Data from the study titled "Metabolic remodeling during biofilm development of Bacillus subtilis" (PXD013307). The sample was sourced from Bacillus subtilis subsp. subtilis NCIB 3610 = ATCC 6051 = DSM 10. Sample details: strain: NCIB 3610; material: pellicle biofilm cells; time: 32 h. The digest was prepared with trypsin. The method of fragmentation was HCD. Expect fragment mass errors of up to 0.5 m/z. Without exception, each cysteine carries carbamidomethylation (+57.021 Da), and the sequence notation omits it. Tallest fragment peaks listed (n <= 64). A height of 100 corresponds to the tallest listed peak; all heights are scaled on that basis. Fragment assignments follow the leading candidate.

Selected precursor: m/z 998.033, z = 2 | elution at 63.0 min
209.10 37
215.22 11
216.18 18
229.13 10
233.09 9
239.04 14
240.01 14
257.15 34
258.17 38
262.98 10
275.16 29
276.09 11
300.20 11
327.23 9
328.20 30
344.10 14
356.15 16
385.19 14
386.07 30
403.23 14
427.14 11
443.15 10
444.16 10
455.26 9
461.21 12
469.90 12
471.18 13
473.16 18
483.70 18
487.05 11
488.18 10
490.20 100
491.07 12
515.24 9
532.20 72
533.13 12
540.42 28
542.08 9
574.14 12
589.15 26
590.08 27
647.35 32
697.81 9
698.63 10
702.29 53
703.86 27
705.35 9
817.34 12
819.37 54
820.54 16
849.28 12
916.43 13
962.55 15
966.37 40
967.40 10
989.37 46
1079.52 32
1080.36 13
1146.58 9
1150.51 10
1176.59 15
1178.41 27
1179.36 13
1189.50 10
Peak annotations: y(2)-H2O at 257.15 | y(2) at 275.16 | y(3)-H2O at 385.19 | y(3) at 403.23 | y(4)-NH3 at 473.16 | y(4) at 490.20 | y(4) M+1 at 491.07 | b(4)-NH3 or y(9) 2+ at 515.24 | b(4) at 532.20 | b(4) M+1 at 533.13 | y(5) or y(10) 2+ at 589.15 | b(11) 2+ at 647.35 | y(6) at 702.29 | y(7) at 817.34 | b(7) at 819.37 | b(7) M+1 at 820.54 | y(8) at 916.43 | b(8) at 966.37 | b(8) M+1 at 967.40 | precursor-H2O 2+ at 989.37 | b(9) at 1079.52 | b(9) M+1 at 1080.36 | a(10) at 1150.51 | y(10) at 1176.59 | b(10) at 1178.41 | b(10) M+1 at 1179.36
Candidates, best first:
  RFLDATDFIVDLVSQQK [very high, 99%]
PTMs: none
Theoretical neutral mass: 1994.0473 Da
Cleavages seen: 9 of 16
Taxon: Bacillus subtilis
Observed mass: 1994.051 Da
Order not fixed by the main ion series: R1-D4, A5-D7, L12-V13, Q16-K17